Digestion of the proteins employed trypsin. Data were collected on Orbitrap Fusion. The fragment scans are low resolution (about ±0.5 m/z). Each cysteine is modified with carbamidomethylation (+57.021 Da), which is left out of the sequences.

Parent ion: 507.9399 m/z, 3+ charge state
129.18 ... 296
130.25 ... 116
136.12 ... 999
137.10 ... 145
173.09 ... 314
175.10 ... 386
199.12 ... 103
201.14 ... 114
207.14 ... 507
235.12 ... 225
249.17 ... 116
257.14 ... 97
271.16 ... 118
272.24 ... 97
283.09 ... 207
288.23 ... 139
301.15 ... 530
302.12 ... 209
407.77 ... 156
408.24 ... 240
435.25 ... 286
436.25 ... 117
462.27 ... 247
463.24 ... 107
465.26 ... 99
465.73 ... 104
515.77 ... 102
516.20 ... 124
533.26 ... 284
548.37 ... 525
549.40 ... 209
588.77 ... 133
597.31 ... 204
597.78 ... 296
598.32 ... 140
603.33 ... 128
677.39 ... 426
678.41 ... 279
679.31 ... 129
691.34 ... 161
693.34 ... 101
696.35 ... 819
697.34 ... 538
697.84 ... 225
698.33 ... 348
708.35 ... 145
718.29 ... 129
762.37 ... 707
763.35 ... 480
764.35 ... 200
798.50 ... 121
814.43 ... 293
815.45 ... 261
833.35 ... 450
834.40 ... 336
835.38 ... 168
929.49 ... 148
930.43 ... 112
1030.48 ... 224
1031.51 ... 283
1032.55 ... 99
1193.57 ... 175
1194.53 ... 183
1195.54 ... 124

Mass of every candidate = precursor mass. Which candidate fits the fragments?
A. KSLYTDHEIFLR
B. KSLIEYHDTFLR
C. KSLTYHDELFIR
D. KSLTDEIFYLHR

The answer is A, KSLYTDHEIFLR.

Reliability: 0.99
Fragment matches:
136.12 Imm-Y
175.10 y1
199.12 b2-NH3
271.16 y2-NH3
288.23 y2
301.15 a3
407.77 y6++
435.25 y3
436.25 y3 iso1
465.73 y7++
515.77 y8++
548.37 y4
549.40 y4 iso1
597.78 y9++
677.39 y5
697.84 y11++
708.35 b6
814.43 y6
929.49 y7
930.43 y7 iso1
1030.48 y8
1193.57 y9